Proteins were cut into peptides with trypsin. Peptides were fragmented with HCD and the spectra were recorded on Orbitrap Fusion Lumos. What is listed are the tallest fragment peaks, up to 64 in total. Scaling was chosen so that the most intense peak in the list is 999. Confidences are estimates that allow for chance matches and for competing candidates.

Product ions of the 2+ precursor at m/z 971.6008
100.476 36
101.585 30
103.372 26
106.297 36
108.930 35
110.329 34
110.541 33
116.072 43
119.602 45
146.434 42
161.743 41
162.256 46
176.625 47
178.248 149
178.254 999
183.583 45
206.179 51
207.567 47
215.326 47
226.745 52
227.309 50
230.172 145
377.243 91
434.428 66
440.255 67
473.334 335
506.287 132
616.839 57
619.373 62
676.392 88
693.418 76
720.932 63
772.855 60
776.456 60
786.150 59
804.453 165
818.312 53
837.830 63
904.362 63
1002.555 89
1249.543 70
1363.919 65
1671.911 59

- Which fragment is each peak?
  230.172 [whole tag] | 377.243 [b(1)] | 440.255 [int(QPTL)] | 473.334 [y(2)] | 506.287 [b(2)] | 619.373 [b(3)] | 676.392 [b(4)] | 776.456 [a(5)] | 804.453 [b(5)] | 1002.555 [b(7)]

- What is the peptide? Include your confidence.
  1. [TMT6plex]-FELGQPTLQLLPK[TMT6plex], 0.99

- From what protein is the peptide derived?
  Glycine--tRNA ligase beta subunit (glyS, B8FUJ0), residues 120 to 132.